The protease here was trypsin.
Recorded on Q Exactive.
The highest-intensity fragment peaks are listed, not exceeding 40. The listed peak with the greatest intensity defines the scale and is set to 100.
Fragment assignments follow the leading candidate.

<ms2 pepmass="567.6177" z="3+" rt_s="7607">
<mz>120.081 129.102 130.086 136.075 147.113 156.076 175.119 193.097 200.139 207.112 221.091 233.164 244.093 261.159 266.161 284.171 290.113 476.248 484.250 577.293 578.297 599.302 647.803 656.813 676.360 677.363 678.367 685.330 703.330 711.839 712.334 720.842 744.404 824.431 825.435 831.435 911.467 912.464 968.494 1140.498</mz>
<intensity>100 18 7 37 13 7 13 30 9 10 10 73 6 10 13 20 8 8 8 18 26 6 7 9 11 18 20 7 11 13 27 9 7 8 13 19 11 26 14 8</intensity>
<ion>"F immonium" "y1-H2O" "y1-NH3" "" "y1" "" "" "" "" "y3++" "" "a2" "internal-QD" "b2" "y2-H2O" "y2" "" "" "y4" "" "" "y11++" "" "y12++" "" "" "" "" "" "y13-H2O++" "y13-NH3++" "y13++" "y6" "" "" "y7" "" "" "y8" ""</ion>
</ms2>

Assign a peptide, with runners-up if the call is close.
FIQDSAAHSFLAEHK
How sure: confident, 99%

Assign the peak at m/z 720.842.
The peak at m/z 720.842 is the ion y13++, which here means the last 13 residues (QDSAAHSFLAEHK), charge 2+.

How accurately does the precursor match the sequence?
Computed m/z 567.6179, giving -0.3 ppm error.

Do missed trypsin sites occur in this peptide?
Zero.

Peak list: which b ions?
b2.